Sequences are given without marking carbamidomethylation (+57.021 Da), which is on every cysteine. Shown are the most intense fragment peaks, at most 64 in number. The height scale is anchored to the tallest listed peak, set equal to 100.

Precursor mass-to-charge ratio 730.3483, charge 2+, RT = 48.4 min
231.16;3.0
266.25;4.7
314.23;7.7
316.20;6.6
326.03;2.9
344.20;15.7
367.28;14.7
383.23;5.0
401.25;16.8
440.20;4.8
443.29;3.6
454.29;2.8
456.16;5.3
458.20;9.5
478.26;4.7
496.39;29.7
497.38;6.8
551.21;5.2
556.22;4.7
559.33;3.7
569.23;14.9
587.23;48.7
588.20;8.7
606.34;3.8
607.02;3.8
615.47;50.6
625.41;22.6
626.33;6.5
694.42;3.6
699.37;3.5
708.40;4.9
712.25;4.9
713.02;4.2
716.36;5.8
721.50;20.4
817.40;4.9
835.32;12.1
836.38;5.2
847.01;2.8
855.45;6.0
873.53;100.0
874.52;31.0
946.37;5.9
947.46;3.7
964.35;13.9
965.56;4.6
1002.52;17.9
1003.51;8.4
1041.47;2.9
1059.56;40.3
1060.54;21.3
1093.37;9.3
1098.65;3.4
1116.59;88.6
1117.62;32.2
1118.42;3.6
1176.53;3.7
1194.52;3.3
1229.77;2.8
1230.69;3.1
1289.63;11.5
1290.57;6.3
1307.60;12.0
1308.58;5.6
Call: DDLGGEFTEETIK(+6.02) (prob. 99%)
Formula: C56[13C]6H96N14O26 | Theoretical neutral mass: 1458.6821 Da | Intensity explained: 91% | Cleavages seen: 10 of 12 | From protein: Collagen alpha-1(V) chain (Col5a1, O88207) | Organism: Mus musculus | Observed mass: 1458.682 Da
Peak identities:
- y2, 266.25
- y3, 367.28
- y4, 496.39
- y5, 625.41
- y7, 873.53
- y8, 1002.52
- y9, 1059.56
- y10, 1116.59
- y11, 1229.77
- y11^2, 615.47
- b2, 231.16
- b3, 344.20
- b4, 401.25
- b5, 458.20
- b6, 587.23
- b8, 835.32
- b9, 964.35
- b10, 1093.37
- b11, 1194.52
- b12, 1307.60
- y4-H2O, 478.26
- y6-H2O, 708.40
- y7-H2O, 855.45
- y9-H2O, 1041.47
- y10-H2O, 1098.65
- b4-H2O, 383.23
- b5-H2O, 440.20
- b6-H2O, 569.23
- b7-H2O, 716.36
- b8-H2O, 817.40
- b9-H2O, 946.37
- b11-H2O, 1176.53
- b12-H2O, 1289.63
- a3, 316.20
- precursor-H2O^2, 721.50
- y4 iso1, 497.38
- b6 iso1, 588.20
- y5 iso1, 626.33
- b8 iso1, 836.38
- y7 iso1, 874.52
- b9-H2O iso1, 947.46
- y8 iso1, 1003.51
- y9 iso1, 1060.54
- y10 iso1, 1117.62
- b12-H2O iso1, 1290.57
- b12 iso1, 1308.58

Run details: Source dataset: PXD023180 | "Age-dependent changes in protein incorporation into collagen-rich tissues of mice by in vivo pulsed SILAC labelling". The biological material was derived from Mus musculus. Sample conditions: treatment: pulsed SILAC heavy lysine diet. Proteolysis was carried out with trypsin. Fragmentation by CID. Fragments were measured at unit resolution, so match them within 0.5 m/z.